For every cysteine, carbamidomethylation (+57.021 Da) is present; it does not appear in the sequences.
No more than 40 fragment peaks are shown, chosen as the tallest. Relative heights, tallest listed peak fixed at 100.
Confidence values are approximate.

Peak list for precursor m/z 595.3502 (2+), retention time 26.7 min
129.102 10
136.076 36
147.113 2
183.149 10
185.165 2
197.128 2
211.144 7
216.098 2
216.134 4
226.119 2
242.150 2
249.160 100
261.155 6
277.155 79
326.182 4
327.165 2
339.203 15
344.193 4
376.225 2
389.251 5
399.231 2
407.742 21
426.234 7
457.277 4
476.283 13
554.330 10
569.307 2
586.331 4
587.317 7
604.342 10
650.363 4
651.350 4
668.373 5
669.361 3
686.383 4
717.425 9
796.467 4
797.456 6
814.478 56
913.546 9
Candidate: YLVPLQSKNK
Probability correct: 0.99
Modifications: none; Chemical formula: C55H92N14O15; Calculated mass: 1188.6867 Da; Intensity explained: 95%; Cleavages seen: 8 of 9; Residues whose order the peaks leave open: Y1-L2
Fragment assignments: 147.113: y1, 261.155: y2, 389.251: y3, 476.283: y4, 604.342: y5, 717.425: y6, 814.478: y7, 407.742: y7^2, 913.546: y8, 457.277: y8^2, 277.155: b2, 376.225: b3, 129.102: y1-H2O, 586.331: y5-H2O, 587.317: y5-NH3, 796.467: y7-H2O, 797.456: y7-NH3, 399.231: y7-NH3^2, 249.160: a2, 183.149: int PL-CO, 197.128: int VP, 211.144: int PL, 216.098: int QS, 216.134: int SK, 242.150: int LQ, 326.182: int QSK-H2O, 339.203: int PLQ, 344.193: int QSK, 426.234: int PLQS, 554.330: int PLQSK, 668.373: int PLQSKN, 136.076: imm(Y)

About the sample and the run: Sample details: run type: standard. Ions fragmented via HCD. Material: synthetic peptides.